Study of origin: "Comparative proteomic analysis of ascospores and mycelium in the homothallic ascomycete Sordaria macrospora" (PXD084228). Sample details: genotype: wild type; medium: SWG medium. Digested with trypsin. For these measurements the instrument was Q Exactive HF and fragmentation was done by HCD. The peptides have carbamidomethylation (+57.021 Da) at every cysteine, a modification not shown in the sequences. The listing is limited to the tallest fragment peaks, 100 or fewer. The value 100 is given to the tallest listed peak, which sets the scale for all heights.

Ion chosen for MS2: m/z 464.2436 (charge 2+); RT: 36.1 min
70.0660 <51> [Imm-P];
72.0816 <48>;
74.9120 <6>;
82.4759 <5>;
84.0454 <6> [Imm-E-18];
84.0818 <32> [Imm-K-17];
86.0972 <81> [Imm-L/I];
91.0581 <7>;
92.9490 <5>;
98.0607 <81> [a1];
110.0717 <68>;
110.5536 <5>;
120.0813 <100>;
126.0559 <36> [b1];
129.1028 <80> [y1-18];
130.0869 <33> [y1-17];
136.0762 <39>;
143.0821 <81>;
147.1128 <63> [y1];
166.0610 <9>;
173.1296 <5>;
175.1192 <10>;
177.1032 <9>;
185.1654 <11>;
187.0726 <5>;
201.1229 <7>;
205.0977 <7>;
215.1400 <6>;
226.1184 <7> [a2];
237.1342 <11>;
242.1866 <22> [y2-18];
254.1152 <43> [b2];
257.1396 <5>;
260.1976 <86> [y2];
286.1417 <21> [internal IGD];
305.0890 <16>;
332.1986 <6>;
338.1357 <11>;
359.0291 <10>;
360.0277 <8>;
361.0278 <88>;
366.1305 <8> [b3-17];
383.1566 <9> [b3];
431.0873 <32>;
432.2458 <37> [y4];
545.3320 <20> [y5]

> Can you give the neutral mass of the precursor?
From (m/z − 1.00728) × 2 we get 926.473 Da.

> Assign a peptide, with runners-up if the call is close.
[Formyl]-PQEIGDIK
Confidence: high

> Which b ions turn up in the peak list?
b1, b2 and b3.

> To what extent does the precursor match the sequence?
+1.9 ppm, based on a calculated m/z of 464.2427.

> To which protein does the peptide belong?
60S ribosomal protein L38 (SMACR_03089, A0A8S8ZGZ8), residues 2 to 9.

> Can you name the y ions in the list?
y1, y2, y4 and y5.